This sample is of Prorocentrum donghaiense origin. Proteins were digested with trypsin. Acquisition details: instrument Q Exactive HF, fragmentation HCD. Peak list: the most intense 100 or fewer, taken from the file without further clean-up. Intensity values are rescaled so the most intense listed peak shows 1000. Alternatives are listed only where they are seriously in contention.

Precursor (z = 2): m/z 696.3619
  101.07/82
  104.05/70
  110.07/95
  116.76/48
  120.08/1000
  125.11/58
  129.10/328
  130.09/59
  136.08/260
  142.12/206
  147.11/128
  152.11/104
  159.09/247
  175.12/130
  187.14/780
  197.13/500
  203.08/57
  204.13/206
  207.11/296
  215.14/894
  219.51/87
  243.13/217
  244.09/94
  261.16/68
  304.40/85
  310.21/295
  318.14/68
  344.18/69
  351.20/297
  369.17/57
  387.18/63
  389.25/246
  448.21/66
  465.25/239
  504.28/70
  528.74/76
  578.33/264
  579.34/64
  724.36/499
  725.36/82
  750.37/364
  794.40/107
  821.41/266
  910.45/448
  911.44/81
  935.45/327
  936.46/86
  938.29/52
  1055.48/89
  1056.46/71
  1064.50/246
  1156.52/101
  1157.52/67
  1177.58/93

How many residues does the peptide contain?
Number of residues: 13.

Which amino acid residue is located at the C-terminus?
Residue: lysine (K).

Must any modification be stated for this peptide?
Modifications to report: none.

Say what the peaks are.
147.11 -> y1 | 204.13 -> y2 | 351.20 -> y3 | 465.25 -> y4 | 578.33 -> y5 | 750.37 -> y7 | 821.41 -> y8 | 935.45 -> y9 | 1064.50 -> y10 | 1177.58 -> y11 | 215.14 -> b2 | 129.10 -> y1-H2O | 130.09 -> y1-NH3 | 197.13 -> b2-H2O | 310.21 -> b3-H2O | 910.45 -> b9-NH3 | 187.14 -> a2 | 243.13 -> internal LE | 244.09 -> internal EN | 344.18 -> internal TLE | 120.08 -> Imm-F

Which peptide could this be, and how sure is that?
LTLENAGDLNFGK 99%

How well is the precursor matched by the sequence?
The deviation from the calculated m/z of 696.3619 is 0.0 ppm.

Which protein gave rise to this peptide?
Uncharacterized protein (PCOR1329_LOCUS36862, A0ABN9T9A1, Prorocentrum cordatum), residues 281 to 293 (not unique: other genes encoding it, 1).

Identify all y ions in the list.
y1, y2, y3, y4, y5, y7, y8, y9, y10 and y11.